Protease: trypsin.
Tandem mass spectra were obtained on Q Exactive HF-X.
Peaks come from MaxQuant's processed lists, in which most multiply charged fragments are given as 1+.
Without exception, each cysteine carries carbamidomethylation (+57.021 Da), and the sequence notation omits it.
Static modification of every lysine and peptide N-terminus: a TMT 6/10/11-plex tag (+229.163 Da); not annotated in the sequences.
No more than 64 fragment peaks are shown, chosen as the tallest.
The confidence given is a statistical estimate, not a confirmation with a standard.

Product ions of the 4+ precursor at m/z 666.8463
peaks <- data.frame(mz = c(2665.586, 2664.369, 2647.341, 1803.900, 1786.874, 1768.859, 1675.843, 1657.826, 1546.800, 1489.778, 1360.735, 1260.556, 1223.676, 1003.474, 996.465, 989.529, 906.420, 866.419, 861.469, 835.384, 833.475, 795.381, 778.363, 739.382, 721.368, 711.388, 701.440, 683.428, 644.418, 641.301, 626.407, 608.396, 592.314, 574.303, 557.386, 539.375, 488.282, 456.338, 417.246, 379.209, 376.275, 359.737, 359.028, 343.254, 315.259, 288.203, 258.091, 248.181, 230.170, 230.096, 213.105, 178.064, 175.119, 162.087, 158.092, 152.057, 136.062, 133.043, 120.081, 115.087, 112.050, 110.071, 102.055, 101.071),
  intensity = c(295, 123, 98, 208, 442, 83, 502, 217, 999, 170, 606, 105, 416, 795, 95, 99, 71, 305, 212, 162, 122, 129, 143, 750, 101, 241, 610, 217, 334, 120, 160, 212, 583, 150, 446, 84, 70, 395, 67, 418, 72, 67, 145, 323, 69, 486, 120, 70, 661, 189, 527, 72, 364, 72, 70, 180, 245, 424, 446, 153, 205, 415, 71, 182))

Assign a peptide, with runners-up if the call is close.
LLTSGCQEGEHKACFAELR - very strong

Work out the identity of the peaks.
175.119 is y1, 288.203 is y2, 417.246 is y3, 488.282 is y4, 795.381 is y6, 866.419 is y7, 1223.676 is y8, 1360.735 is y9, 1489.778 is y10, 1546.800 is y11, 1675.843 is y12, 1803.900 is y13, 343.254 is b1, 456.338 is b2, 557.386 is b3, 644.418 is b4, 701.440 is b5, 861.469 is b6, 989.529 is b7, 158.092 is y1-NH3, 778.363 is y6-NH3, 1657.826 is y12-H2O, 1786.874 is y13-NH3, 539.375 is b3-H2O, 626.407 is b4-H2O, 683.428 is b5-H2O, 315.259 is a1, 833.475 is a6, 2664.369 is parent, 101.071 is imm Q, 102.055 is imm E, 110.071 is imm H, 120.081 is imm F, 133.043 is imm C(cam), 230.170 is intact tag